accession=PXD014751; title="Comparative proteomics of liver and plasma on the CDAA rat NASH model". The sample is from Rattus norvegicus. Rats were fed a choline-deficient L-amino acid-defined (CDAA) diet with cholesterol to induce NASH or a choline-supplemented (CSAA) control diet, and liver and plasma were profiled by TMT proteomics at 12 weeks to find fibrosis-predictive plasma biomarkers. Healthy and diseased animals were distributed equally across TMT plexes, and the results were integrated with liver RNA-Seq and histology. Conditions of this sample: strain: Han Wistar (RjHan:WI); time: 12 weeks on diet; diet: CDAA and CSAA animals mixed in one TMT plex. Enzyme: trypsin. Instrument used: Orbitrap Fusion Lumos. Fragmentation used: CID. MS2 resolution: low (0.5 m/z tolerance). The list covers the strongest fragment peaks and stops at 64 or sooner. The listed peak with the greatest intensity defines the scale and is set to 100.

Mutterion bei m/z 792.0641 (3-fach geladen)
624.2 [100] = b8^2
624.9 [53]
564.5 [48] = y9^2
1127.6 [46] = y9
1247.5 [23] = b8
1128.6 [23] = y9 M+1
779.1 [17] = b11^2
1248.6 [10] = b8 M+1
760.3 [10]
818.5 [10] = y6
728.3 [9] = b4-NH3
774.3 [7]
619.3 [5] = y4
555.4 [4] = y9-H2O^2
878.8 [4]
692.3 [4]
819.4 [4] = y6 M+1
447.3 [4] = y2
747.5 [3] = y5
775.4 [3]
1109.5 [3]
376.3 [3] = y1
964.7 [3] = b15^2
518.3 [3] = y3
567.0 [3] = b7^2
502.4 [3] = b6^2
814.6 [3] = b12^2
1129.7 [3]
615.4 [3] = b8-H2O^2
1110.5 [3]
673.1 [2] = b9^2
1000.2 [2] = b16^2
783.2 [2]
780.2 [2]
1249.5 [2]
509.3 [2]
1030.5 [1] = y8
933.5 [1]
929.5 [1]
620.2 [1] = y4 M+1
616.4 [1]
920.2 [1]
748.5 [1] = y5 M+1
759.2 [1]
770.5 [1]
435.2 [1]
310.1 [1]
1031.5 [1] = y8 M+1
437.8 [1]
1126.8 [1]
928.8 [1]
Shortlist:
1. (tmt)-RTEEEEEDPPDAQTAAK(tmt) (99%)
Molecular formula: C93[13C]8H162N24[15N]2O39; Theoretical neutral mass: 2373.1702 Da; Source protein: Regulator of G-protein signaling 10 (Rgs10, P49806); Position in protein: 157-173; Organism: Rattus norvegicus; Measured neutral mass: 2373.170 Da